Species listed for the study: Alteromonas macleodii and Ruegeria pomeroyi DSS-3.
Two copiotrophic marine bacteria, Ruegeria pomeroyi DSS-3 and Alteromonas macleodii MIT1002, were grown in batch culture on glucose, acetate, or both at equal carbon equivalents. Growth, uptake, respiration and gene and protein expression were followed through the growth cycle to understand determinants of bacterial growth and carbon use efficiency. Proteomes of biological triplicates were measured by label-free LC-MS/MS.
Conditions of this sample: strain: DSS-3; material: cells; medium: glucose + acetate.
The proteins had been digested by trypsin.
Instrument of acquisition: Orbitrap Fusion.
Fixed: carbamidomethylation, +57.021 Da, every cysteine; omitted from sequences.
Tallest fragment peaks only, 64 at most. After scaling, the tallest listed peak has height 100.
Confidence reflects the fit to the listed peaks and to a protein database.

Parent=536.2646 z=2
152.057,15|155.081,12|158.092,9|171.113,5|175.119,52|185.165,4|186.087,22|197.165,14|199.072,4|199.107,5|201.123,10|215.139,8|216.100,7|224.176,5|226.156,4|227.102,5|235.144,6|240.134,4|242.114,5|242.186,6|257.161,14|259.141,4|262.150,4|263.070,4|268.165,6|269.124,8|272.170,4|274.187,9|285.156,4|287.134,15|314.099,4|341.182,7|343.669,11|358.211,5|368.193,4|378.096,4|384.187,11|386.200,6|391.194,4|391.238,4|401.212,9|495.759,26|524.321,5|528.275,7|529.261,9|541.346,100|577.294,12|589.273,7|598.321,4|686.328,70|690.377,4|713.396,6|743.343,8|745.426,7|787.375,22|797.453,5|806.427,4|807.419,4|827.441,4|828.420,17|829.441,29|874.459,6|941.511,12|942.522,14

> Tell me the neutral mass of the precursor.
1070.515 Da; that is (m/z − 1.00728) times 2.

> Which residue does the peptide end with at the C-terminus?
That is arginine (R).

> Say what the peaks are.
175.119 is y1 +R | 401.212 is y3 +PE | 589.273 is y5 +GM | 686.328 is y6 +P | 343.669 is y6(2+) | 787.375 is y7 +T | 186.087 is b3 +GGA | 285.156 is b4 +V | 386.200 is b5 +T | 287.134 is y2-NH3 | 384.187 is y3-NH3 | 368.193 is b5-H2O | 158.092 is a3 | 257.161 is a4 | 358.211 is a5

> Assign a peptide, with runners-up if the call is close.
GGAVTPGMPER, confident, 99%
Likely interfering peptide: KLDGDPGLVR, charge 2, m/z 535.31; its peaks: 242.186 is b2 | 274.187 is y2 | 529.261 is b5 | 541.346 is y5 | 713.396 is y7 | 828.420 is y8